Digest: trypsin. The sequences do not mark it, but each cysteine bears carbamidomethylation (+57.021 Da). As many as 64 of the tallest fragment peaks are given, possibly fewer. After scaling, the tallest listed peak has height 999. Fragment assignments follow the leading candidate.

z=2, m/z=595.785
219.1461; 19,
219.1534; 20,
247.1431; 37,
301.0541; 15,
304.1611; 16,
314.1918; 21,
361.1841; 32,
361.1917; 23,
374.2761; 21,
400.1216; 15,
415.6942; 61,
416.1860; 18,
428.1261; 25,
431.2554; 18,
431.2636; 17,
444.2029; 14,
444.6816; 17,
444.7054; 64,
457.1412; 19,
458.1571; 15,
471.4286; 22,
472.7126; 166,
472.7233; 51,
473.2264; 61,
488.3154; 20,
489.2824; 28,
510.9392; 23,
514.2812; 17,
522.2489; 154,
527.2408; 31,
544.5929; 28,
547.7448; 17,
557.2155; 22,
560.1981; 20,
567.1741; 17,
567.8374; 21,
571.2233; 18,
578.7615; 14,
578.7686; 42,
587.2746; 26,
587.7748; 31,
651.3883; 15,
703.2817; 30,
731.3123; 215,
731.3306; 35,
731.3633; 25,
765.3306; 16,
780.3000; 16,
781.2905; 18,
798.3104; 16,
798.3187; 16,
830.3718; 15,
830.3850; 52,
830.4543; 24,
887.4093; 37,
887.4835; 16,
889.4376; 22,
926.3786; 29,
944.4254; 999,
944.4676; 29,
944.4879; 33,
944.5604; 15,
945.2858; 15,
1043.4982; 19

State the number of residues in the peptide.
11 residues in total.

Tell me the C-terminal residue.
Lysine, written K.

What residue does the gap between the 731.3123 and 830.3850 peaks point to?
The two peaks differ by 99.0727; this matches valine (V), residue mass 99.0684.

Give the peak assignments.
{"y4": 431.2636, "y6 +Y[+79.9663]G": 731.3123, "y7 +V": 830.3850, "y7^2+": 415.6942, "y8 +G": 887.4093, "y8^2+": 444.2029, "y9 +G": 944.4254, "y9^2+": 472.7126, "y10 +V": 1043.4982, "y10^2+": 522.2489, "b2 +FV": 247.1431, "b3 +G": 304.1611, "b4 +G": 361.1841, "b6 +VY[+79.9663]": 703.2817, "a2": 219.1461, "p-17^2+": 587.2746, "p-17^2+ isotope": 587.7748}

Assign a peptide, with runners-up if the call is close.
FVGGVY[+79.9663]GGNIK
Chance of being right: 99%

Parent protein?
Pre-mRNA-splicing factor 38A (PRPF38A, Q8NAV1), residues 56 to 66.